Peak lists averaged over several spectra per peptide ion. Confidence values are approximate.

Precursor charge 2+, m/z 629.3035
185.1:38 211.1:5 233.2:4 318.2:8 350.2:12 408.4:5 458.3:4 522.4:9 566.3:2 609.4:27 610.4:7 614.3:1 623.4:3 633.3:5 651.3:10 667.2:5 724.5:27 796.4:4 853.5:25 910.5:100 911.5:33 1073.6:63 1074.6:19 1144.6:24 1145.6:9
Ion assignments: y4 (522.4) | y5 (609.4) | y6 (724.5) | y7 (853.5) | y8 (910.5) | y9 (1073.6) | y10 (1144.6) | b2 (185.1) | y5 13C (610.4) | y8 13C (911.5) | y9 13C (1074.6) | y10 13C (1145.6)
Suggested sequence: LAYGEDSDFIK
Match probability: 99%
Not ruled out: nothing close
Modifications: none; Chemical formula: C57H84N12O20; Monoisotopic mass: 1256.5925 Da; Backbone bonds with an ion: 7 of 10; Residues whose order the peaks leave open: D8-K11

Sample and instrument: This sample is of Zea mays origin. Fragmentation type: HCD. Fragments were measured at unit resolution, so match them within 0.5 m/z.